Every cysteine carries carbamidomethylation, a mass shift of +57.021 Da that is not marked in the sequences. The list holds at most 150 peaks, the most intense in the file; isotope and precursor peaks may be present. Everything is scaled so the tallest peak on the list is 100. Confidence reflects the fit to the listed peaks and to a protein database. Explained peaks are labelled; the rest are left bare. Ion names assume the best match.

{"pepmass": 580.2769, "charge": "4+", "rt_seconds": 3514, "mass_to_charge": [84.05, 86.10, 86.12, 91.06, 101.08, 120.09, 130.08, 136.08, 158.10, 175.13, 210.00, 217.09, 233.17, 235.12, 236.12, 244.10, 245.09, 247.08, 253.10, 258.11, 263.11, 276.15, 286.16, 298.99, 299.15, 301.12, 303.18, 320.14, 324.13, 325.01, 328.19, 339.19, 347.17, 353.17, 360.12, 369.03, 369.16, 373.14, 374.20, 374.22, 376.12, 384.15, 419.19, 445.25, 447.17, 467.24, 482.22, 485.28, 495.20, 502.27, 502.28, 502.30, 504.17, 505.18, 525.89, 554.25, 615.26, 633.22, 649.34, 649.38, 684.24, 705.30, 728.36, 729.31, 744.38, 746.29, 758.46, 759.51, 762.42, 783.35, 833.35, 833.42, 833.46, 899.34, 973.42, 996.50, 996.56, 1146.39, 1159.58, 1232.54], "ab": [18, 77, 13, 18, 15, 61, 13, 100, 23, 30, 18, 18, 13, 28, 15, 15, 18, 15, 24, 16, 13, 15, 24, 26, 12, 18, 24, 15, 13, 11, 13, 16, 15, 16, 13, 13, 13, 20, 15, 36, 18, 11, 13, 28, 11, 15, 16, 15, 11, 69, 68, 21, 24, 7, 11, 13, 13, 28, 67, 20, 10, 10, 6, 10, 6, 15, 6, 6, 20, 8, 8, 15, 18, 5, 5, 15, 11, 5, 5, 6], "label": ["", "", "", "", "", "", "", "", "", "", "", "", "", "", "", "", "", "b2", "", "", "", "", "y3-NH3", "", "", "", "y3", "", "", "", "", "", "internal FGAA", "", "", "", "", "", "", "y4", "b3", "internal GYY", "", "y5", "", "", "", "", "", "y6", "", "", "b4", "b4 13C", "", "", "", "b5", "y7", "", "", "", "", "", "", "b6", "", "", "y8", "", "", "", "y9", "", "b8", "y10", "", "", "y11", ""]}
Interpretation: MDEQELINEGYYAIFGAAGAR
Probability: 0.99
Chemical formula: C102H152N26O34S
Monoisotopic mass: 2317.0685 Da
Precursor error: +4.3 ppm
Intensity explained: 29%
Cleavages seen: 15 of 20
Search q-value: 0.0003
Protein: Aconitate hydratase B (acnB, P56418)
Residues: 740-760
Taxon: Helicobacter pylori
Stretches of unproven order: M1-D2, I7-N8, E9-G10, G19-R21

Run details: Sample details: organism: Helicobacter pylori. Protein cleavage by trypsin.